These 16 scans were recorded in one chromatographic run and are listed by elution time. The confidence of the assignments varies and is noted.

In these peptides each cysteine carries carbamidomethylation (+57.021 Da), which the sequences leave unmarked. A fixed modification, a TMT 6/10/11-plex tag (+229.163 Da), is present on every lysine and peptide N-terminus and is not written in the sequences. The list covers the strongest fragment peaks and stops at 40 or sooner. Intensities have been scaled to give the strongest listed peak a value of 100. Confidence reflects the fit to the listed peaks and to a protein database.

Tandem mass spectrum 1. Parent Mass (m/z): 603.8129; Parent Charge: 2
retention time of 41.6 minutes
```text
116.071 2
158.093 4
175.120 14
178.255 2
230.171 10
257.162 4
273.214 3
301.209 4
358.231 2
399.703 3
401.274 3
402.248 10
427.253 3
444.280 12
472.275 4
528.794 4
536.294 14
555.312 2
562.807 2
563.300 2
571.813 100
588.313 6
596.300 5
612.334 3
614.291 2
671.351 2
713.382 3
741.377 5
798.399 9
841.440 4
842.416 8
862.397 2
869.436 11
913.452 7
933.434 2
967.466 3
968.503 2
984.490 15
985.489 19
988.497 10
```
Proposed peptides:
  AGNM[Oxidation]GEGAVR - very strong, 99%
Fragment ions: parent-CH4SO++ = 571.813, y1 = 175.120, a3 = 444.280, b8-CH4SO = 869.436, y4 = 402.248, intact tag = 230.171, b7-CH4SO = 798.399, y9-CH4SO = 842.416, y6 = 588.313, b6-CH4SO = 741.377, b3 = 472.275, y1-NH3 = 158.093, b1 = 301.209, y2-NH3 = 257.162, a1 = 273.214, b5-CH4SO = 612.334, b9-CH4SO = 968.503, b2 = 358.231, y7-CH4SO = 671.351, b8 = 933.434, b7 = 862.397, b4-CH4SO = 555.312

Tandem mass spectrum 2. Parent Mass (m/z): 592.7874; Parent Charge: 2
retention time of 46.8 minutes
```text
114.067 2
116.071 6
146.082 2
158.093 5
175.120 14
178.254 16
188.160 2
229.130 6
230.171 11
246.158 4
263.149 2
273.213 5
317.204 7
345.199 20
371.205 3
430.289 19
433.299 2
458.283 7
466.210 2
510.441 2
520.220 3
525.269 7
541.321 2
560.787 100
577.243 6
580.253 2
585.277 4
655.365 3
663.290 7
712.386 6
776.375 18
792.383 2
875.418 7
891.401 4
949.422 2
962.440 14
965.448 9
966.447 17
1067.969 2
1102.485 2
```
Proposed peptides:
  DIM[Oxidation]NGM[Dioxidation]AR - strong, 90%
Fragment ions: parent-CH4SO++ = 560.787, b1 = 345.199, a2 = 430.289, y7-CH4SO = 776.375, y1 = 175.120, intact tag = 230.171, b6-CH4SO = 875.418, y6-CH4SO = 663.290, b2 = 458.283, a1 = 317.204, y2-NH3 = 229.130, b5-CH4SO = 712.386, y1-NH3 = 158.093, y2 = 246.158, b4-CH4SO = 655.365, y4 = 466.210, y5 = 580.253, b3-CH4SO = 541.321

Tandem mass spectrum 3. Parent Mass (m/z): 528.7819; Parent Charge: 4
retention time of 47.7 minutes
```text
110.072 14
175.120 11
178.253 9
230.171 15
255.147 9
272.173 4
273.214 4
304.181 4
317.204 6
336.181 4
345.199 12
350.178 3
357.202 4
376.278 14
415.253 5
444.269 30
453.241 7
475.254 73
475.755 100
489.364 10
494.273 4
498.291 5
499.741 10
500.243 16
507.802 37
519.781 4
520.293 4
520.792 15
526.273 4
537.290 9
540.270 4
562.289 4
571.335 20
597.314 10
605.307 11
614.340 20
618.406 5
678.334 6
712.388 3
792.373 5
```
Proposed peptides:
  QGM[Oxidation]HVSGHASQEELK - strong, 90%
Fragment ions: y9++ = 614.340, intact tag = 230.171, imm(H) = 110.072, y1 = 376.278, y2 = 489.364, y3 = 618.406, b2 = 415.253, b3-CH4SO = 498.291, b3 = 562.289, b8++ = 540.270, b4++ = 350.178

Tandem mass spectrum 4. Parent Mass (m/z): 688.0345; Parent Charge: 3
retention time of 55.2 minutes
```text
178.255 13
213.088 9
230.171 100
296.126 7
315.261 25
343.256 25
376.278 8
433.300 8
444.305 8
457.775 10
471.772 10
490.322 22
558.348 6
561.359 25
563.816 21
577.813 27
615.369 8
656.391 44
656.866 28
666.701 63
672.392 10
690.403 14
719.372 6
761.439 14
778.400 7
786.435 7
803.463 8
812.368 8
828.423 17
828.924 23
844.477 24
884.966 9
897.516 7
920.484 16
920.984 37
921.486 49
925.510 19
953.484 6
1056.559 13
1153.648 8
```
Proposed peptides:
  ITGGGGGGRPDM[Oxidation]AQ[Deamidated]AGGK - very strong, 98%
Fragment ions: intact tag = 230.171, parent-CH4SO+++ = 666.701, b11++ = 577.813, b1 = 343.256, a1 = 315.261, y4 = 561.359, y7-CH4SO = 844.477, y3 = 490.322, b9-NH3 = 925.510, y6 = 761.439, y5 = 690.403, y9-CH4SO = 1056.559, b6 = 672.392, b9++ = 471.772, y1 = 376.278, b2 = 444.305, b5 = 615.369, y2 = 433.300, b8 = 786.435, b4 = 558.348

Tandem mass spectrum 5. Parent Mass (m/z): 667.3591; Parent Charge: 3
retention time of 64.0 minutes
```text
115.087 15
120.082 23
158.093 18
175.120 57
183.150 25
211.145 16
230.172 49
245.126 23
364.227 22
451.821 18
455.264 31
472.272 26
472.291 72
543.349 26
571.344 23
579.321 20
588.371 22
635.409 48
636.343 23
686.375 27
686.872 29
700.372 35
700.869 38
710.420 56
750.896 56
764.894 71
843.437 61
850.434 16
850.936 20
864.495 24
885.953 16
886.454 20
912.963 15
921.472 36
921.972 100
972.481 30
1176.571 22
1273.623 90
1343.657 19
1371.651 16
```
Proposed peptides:
  AGGGVRPGFEGGQQ[Deamidated]PLSR - moderate, 70%
  AGGGVRPGFEGGQ[Deamidated]QPLSR - very weak, 25%
Fragment ions (top candidate): y12 = 1273.623, y4 = 472.291, b14++ = 764.894, y8 = 843.437, y1 = 175.120, b6-NH3 = 710.420, intact tag = 230.172, b13++ 13C = 700.869, b13++ = 700.372, y4-NH3 = 455.264, y9 = 972.481, b4 = 472.272, a5 = 543.349, PL-CO internal = 183.150, b8-NH3 = 864.495, b12++ = 636.343, y2-NH3 = 245.126, b5 = 571.344, imm(F) = 120.082, b6++ = 364.227, y11 = 1176.571, y17++ 13C = 850.936, b10++ = 579.321, y1-NH3 = 158.093, y17++ = 850.434, PL internal = 211.145

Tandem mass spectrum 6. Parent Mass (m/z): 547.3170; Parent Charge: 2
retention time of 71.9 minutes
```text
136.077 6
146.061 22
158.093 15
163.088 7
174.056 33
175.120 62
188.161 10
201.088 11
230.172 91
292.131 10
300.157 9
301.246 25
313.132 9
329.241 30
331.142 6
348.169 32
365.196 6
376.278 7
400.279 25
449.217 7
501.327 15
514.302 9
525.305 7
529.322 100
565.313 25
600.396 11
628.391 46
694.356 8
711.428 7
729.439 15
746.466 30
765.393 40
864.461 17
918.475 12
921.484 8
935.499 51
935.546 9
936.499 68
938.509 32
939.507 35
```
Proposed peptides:
  VAEVTW[Trp->Kynurenin]R - strong, 90%
Fragment ions: b3 = 529.322, intact tag = 230.172, y1 = 175.120, b4 = 628.391, y6 = 765.393, y2-NH3 = 348.169, b1 = 329.241, a1 = 301.246, b2 = 400.279, y4 = 565.313, y1-NH3 = 158.093, a3 = 501.327, b5 = 729.439, AE internal = 201.088, a4 = 600.396, TW[Trp->Kynurenin] internal = 292.131, AEV internal = 300.157, y5 = 694.356, y3-NH3 = 449.217, b5-H2O = 711.428, y2 = 365.196

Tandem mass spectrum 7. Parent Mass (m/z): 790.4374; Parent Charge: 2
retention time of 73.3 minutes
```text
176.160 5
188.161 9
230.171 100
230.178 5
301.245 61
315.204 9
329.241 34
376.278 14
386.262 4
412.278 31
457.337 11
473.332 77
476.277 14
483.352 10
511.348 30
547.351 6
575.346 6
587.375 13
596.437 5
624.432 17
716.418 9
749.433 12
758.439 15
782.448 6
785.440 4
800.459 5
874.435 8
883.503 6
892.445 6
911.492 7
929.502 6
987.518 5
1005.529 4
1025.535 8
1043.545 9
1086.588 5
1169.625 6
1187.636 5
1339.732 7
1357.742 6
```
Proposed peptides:
  VM[Dioxidation]VICENPK - strong, 90%
Fragment ions: intact tag = 230.171, y2 = 473.332, a1 = 301.245, b1 = 329.241, y1 = 376.278, y3 = 587.375, y4 = 716.418

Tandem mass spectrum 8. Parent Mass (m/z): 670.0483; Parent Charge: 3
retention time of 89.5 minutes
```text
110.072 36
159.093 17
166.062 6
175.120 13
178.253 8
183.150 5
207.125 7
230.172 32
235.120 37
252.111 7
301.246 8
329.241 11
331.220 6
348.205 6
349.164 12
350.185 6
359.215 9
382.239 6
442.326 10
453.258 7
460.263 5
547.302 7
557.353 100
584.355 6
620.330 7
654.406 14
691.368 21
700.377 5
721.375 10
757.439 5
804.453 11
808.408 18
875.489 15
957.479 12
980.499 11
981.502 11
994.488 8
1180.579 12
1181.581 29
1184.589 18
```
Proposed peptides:
  VLDPHNPLPLHAQITN - weak, 40%
Fragment ions: b3 = 557.353, imm(H) = 110.072, intact tag = 230.172, b4 = 654.406, PHN internal = 349.164, b1 = 329.241, b2 = 442.326, a1 = 301.246, b6++ = 453.258, PLHAQ internal = 547.302, PLH internal = 348.205

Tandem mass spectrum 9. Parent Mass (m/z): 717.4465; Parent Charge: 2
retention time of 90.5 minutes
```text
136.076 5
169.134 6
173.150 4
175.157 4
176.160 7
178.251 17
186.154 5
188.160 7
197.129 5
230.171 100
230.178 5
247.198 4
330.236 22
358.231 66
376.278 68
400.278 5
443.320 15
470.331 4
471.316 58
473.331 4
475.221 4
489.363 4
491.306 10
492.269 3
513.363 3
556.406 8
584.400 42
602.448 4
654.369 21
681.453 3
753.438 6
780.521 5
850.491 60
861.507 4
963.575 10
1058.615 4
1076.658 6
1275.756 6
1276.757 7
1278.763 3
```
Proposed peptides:
  QLLPVYDK - very strong, 99%
Fragment ions: intact tag = 230.171, y1 = 376.278, b1 = 358.231, y5 = 850.491, b2 = 471.316, b3 = 584.400, a1 = 330.236, y3 = 654.369, a2 = 443.320, y2 = 491.306, y6 = 963.575, a3 = 556.406, y7 = 1076.658, PV-CO internal = 169.134, y4 = 753.438, b5 = 780.521, imm(Y) = 136.076, PV internal = 197.129, b7 = 1058.615, PVYD internal = 475.221, b4 = 681.453

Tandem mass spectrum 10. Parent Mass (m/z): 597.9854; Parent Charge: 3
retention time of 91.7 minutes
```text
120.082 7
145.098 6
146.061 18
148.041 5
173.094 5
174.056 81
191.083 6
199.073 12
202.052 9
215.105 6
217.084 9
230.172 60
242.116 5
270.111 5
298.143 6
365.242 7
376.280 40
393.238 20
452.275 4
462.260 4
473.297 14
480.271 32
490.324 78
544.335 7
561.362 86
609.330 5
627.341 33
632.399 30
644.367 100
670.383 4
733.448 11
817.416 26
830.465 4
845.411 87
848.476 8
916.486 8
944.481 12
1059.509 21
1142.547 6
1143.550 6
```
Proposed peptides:
  YSFW[Dioxidation]VDTAANK - strong, 90%
Fragment ions: b4 = 845.411, y3 = 561.362, y2 = 490.324, intact tag = 230.172, y1 = 376.280, b3 = 627.341, b2 = 480.271, y4 = 632.399, a4 = 817.416, b6 = 1059.509, b1 = 393.238, y2-NH3 = 473.297, b5 = 944.481, DT-H2O internal = 199.073, y5 = 733.448, DT internal = 217.084, y6 = 848.476, a5 = 916.486, a1 = 365.242, y3-NH3 = 544.335, imm(F) = 120.082, TA-CO internal = 145.098, b7-H2O 13C = 1143.550, VD internal = 215.105, b7-H2O = 1142.547, TA internal = 173.094, b3-H2O = 609.330, a2 = 452.275, b2-H2O = 462.260, y6-H2O = 830.465

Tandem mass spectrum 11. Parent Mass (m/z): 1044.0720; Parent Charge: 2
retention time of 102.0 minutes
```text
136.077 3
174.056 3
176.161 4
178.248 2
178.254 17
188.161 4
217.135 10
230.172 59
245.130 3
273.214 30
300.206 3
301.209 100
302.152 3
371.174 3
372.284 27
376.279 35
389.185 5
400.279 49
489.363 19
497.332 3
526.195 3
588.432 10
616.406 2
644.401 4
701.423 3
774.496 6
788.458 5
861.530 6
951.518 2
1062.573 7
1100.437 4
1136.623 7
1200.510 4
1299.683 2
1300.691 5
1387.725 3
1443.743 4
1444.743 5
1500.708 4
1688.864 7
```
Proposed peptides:
  AVPFGSYGW[Dioxidation]SGEVIK - strong, 90%
Fragment ions: b1 = 301.209, intact tag = 230.172, b2 = 400.279, y1 = 376.279, a1 = 273.214, a2 = 372.284, y2 = 489.363, y3 = 588.432, PF-CO internal = 217.135, y7-NH3 = 1062.573, y8 = 1136.623, y6 = 861.530, y5 = 774.496, y11 13C = 1444.743, PFGS internal = 389.185, b6 = 788.458, y11 = 1443.743, b4 = 644.401, PFG internal = 302.152, b5 = 701.423, imm(Y) = 136.077, SYGW[Dioxidation] internal = 526.195, b3 = 497.332, PF internal = 245.130, a4 = 616.406, y9 = 1299.683, b7 = 951.518

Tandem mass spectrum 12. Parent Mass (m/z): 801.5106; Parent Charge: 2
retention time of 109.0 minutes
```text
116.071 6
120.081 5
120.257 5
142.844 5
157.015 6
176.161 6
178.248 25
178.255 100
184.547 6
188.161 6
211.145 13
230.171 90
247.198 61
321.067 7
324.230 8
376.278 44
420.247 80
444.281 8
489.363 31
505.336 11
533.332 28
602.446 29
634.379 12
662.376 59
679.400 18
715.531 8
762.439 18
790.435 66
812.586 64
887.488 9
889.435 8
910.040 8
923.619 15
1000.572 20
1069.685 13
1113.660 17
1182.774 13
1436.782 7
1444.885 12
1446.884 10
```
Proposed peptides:
  W[Trp->Kynurenin]IEQPLLLK - strong, 90%
Fragment ions: intact tag = 230.171, b1 = 420.247, b4 = 790.435, y5 = 812.586, b3 = 662.376, y1 = 376.278, y2 = 489.363, y3 = 602.446, b2 = 533.332, b6 = 1000.572, a4 = 762.439, b7 = 1113.660, y6-NH3 = 923.619, y7 = 1069.685, PL internal = 211.145, y8 = 1182.774, a3 = 634.379, a2 = 505.336, b5 = 887.488, PLL internal = 324.230, y4 = 715.531

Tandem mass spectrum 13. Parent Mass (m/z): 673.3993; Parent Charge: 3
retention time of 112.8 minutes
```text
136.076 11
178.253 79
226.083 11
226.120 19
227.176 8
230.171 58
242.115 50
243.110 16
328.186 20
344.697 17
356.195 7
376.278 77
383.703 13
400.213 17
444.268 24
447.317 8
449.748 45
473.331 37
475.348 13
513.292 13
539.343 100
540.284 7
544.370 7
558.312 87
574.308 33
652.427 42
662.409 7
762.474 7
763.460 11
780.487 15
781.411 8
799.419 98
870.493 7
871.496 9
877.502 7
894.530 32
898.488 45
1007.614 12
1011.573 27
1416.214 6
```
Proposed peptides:
  DVNP[Oxidation]QVLLNQLYK - weak, 60%
Fragment ions: y2 = 539.343, b5 = 799.419, b3 = 558.312, y1 = 376.278, intact tag = 230.171, P[Oxidation]Q internal = 242.115, b6 = 898.488, y3 = 652.427, y5 = 894.530, b7 = 1011.573, b2 = 444.268, NQ internal = 243.110, y4 = 780.487, y6 = 1007.614, imm(Y) = 136.076, y4-NH3 = 763.460, b5-H2O = 781.411, LL internal = 227.176, y4-H2O = 762.474, a6 = 870.493, LNQ internal = 356.195, y5-NH3 = 877.502

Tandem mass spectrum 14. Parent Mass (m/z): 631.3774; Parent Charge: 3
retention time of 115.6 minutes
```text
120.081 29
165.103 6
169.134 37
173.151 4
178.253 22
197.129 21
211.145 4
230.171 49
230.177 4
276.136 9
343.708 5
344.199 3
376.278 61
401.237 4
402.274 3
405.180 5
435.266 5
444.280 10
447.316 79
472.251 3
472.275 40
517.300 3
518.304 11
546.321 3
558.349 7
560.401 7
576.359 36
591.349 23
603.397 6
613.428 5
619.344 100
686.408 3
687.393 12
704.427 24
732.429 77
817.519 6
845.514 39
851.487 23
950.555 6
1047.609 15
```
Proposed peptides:
  GGGAFILPVFQQ[Deamidated]AK - very strong, 99%
Fragment ions: b5 = 619.344, y2 = 447.316, b6 = 732.429, y1 = 376.278, intact tag = 230.171, b4 = 472.275, b7 = 845.514, PV-CO internal = 169.134, y3 = 576.359, imm(F) = 120.081, a5 = 591.349, y5 = 851.487, PV internal = 197.129, y7 = 1047.609, y4-NH3 = 687.393, a4 = 444.280, FQ internal = 276.136, y3-H2O = 558.349, a7 = 817.519, y6 = 950.555, FQQ[Deamidated] internal = 405.180, LP internal = 211.145, b3 = 401.237, y4-H2O = 686.408, y4-NH3++ = 344.199

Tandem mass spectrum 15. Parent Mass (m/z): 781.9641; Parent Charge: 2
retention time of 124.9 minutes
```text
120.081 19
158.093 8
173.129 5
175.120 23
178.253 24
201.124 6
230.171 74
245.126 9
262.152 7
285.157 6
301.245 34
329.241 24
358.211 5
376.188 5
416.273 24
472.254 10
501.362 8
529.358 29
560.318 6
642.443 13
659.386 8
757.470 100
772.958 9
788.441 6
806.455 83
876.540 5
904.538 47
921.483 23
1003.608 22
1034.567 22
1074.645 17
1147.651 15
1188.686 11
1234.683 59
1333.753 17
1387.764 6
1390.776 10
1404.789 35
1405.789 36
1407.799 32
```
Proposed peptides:
  VSLIDFVANLSR - very strong, 99%
Fragment ions: b5 = 757.470, y7 = 806.455, intact tag = 230.171, y11 = 1234.683, b6 = 904.538, a1 = 301.245, b3 = 529.358, b2 = 416.273, b1 = 329.241, y1 = 175.120, y8 = 921.483, b7 = 1003.608, y9 = 1034.567, imm(F) = 120.081, b8 = 1074.645, y10 = 1147.651, b4 = 642.443, b9 = 1188.686, y4-NH3 = 472.254, y2-NH3 = 245.126, parent-H2O++ = 772.958, a3 = 501.362, y6 = 659.386, y1-NH3 = 158.093, y2 = 262.152, y7-H2O = 788.441, SL internal = 201.124, VAN internal = 285.157, y5 = 560.318, IDF internal = 376.188, a6 = 876.540, SL-CO internal = 173.129, y3-NH3 = 358.211

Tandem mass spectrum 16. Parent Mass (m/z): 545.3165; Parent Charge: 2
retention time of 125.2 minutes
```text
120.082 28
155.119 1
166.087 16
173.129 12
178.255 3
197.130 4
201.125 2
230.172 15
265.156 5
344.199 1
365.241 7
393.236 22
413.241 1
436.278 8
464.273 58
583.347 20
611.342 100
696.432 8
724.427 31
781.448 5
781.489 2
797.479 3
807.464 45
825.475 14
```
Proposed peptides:
  YAFITVF - very strong, 99%
Fragment ions: b3 = 611.342, b2 = 464.273, b5-H2O = 807.464, b4 = 724.427, imm(F) = 120.082, b1 = 393.236, a3 = 583.347, y1 = 166.087, intact tag = 230.172, b5 = 825.475, TV-CO internal = 173.129, a2 = 436.278, a4 = 696.432, a1 = 365.241, y2 = 265.156, a5 = 797.479, TV internal = 201.125

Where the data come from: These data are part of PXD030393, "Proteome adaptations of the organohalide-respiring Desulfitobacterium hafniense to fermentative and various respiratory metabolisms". Sampled organism(s): Desulfitobacterium hafniense DCB-2. Experimental condition: strain: DCB-2; material: cells; extract: OFF-Gel peptide fraction; fraction: 07. Protease: trypsin. Spectra were acquired by HCD fragmentation; the instrument was Orbitrap Fusion Lumos.